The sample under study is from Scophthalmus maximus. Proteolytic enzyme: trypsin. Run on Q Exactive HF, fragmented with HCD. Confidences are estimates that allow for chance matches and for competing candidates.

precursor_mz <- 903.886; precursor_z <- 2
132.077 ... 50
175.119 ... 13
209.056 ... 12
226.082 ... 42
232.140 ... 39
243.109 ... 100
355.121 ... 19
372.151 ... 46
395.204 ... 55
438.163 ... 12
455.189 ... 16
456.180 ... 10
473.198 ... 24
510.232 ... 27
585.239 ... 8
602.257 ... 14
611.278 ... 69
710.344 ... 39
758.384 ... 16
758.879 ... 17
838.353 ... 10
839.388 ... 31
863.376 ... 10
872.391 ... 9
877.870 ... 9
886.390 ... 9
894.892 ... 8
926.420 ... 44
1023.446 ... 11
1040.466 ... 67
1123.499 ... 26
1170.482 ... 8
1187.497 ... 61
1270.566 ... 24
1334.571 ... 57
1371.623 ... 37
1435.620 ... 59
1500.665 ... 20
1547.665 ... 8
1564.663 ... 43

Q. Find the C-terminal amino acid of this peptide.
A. R = arginine.

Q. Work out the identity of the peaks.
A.
y1+ +R	175.119
y2+ +G	232.140
y3+ +Y	395.204
y4+ +D	510.232
y5+ +T	611.278
y6+ +V	710.344
y7+ +E	839.388
y8+ +S	926.420
y9+ +N	1040.466
y10+ +M[Oxidation]	1187.497
y11+ +F	1334.571
y12+ +T	1435.620
y13+ +E	1564.663
b2+ +NQ	243.109
b3+ +E	372.151
b4+ +T	473.198
y9-NH3+	1023.446
y10-CH4SO+	1123.499
y10-NH3+	1170.482
y11-CH4SO+	1270.566
y12-CH4SO+	1371.623
y13-CH4SO+	1500.665
y14-NH3++	838.353
b2-NH3+	226.082
b3-NH3+	355.121
b4-H2O+	455.189
b5-H2O+	602.257

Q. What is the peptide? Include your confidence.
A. {"NQETFM[Oxidation]NSEVTDYGR": "very strong, 99%"}